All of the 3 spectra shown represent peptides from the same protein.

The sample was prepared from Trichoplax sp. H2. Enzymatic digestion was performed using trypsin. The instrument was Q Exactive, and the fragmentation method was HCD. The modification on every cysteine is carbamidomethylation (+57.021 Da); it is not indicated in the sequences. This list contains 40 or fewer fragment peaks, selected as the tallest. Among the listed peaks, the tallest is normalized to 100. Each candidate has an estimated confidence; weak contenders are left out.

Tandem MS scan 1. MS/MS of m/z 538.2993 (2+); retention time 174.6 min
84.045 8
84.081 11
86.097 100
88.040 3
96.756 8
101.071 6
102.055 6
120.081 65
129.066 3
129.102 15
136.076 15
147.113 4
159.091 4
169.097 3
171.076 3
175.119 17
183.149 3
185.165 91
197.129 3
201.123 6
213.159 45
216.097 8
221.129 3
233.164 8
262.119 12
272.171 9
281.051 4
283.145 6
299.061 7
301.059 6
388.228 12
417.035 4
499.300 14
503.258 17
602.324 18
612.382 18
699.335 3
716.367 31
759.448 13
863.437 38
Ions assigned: 175.119 -> y1, 388.228 -> y3, 503.258 -> y4, 602.324 -> y5, 716.367 -> y6, 863.437 -> y7, 213.159 -> b2, 699.335 -> y6-NH3, 185.165 -> a2, 262.119 -> FN internal, 86.097 -> immonium L/I, 88.040 -> immonium D, 120.081 -> immonium F
Sequences that fit:
1. VLFNVDNVR (almost certain, 99%)

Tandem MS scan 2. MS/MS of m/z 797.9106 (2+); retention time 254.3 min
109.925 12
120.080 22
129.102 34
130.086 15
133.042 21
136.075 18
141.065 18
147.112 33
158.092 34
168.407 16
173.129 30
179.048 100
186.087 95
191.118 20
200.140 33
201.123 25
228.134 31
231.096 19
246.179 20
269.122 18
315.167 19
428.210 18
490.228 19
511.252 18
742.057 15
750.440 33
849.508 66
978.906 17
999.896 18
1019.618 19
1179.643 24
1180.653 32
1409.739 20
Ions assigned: 147.112 -> y1, 246.179 -> y2, 750.440 -> y6, 849.508 -> y7, 1019.618 -> y9, 1179.643 -> y10, 1409.739 -> y12, 186.087 -> b2, 129.102 -> y1-H2O, 130.086 -> y1-NH3, 269.122 -> b3-H2O, 158.092 -> a2, 231.096 -> TE internal, 133.042 -> immonium C(cam), 136.075 -> immonium Y, 1180.653 -> y10 isotope
Sequences that fit:
1. NATECGIVDLYLVK (almost certain, 99%)

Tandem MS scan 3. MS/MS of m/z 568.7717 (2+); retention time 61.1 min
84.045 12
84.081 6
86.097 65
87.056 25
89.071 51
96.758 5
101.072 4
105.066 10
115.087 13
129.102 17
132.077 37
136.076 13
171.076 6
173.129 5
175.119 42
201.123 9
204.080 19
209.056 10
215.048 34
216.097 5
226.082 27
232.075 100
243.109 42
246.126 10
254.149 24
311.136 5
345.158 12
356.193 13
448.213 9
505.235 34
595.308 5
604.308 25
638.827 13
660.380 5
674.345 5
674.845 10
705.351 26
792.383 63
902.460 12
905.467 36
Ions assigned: 175.119 -> y1, 448.213 -> y4, 505.235 -> y5, 604.308 -> y6, 705.351 -> y7, 792.383 -> y8, 905.467 -> y9, 232.075 -> b2, 345.158 -> b3, 204.080 -> a2, 173.129 -> IS-CO internal, 201.123 -> IS internal, 216.097 -> GAS internal, 86.097 -> immonium L/I
Sequences that fit:
1. ACISTVGASDR (almost certain, 99%)

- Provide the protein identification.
  T-complex protein 1 subunit theta (TRIADDRAFT_25783, B3RYD2, Trichoplax adhaerens).

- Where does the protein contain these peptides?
  ACISTVGASDR (185-195), VLFNVDNVR (196-204), NATECGIVDLYLVK (491-504).

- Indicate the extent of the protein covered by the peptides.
  The covered part amounts to 34 of 544 residues (6%).